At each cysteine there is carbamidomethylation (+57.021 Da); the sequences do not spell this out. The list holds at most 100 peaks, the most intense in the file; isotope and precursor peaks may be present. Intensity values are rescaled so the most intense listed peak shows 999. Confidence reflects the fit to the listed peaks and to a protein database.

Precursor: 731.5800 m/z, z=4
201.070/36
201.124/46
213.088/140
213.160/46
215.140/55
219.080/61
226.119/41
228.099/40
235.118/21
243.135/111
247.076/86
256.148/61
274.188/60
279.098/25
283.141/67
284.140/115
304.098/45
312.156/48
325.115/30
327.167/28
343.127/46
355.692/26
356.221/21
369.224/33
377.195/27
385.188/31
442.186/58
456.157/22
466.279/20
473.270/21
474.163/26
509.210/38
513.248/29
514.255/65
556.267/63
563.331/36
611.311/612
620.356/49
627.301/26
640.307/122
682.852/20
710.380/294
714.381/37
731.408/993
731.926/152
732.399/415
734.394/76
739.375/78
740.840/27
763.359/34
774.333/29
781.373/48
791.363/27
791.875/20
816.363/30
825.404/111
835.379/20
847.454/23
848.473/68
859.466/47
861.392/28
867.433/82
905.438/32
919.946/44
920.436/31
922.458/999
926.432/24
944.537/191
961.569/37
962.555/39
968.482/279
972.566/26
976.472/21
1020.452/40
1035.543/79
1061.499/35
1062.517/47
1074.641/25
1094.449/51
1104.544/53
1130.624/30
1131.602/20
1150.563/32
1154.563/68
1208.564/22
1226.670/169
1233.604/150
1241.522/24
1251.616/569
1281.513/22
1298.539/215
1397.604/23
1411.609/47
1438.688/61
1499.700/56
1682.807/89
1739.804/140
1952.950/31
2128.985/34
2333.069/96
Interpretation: MDGSTVGFTNNDGKGEYDIPDVPHAMR, high
Modified residues: none | Formula: C123H187N35O44S2 | Calculated monoisotopic mass: 2922.2913 Da | Precursor mass error: -0.1 ppm | Matched intensity: 30% | Bonds covered: 13 of 26 | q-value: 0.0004 | Protein: L,D-transpeptidase LppS (lppS5, A0ABY3YZW5) | Position in protein: 299-325
Explained peaks: y3 = 377.195 | y4 = 514.255 | y5 = 611.311 | y6 = 710.380 | y6^2+ = 355.692 | y7 = 825.404 | y8 = 922.458 | y9 = 1035.543 | y10 = 1150.563 | y13 = 1499.700 | y19 = 2128.985 | y21 = 2333.069 | b2 = 247.076 | b3 = 304.098 | y8-NH3 = 905.438 | b5-H2O = 474.163 | a2 = 219.080 | internal PDV = 312.156

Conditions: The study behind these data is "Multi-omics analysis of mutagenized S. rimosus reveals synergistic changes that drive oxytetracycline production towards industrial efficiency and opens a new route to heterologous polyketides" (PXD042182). The origin of the sample is Streptomyces rimosus subsp. rimosus. Experimental condition: material: cells. Proteins were proteolysed with trypsin. Acquired on Q Exactive HF. Processing: isotope clusters collapsed and converted to charge 1; other peaks left as measured.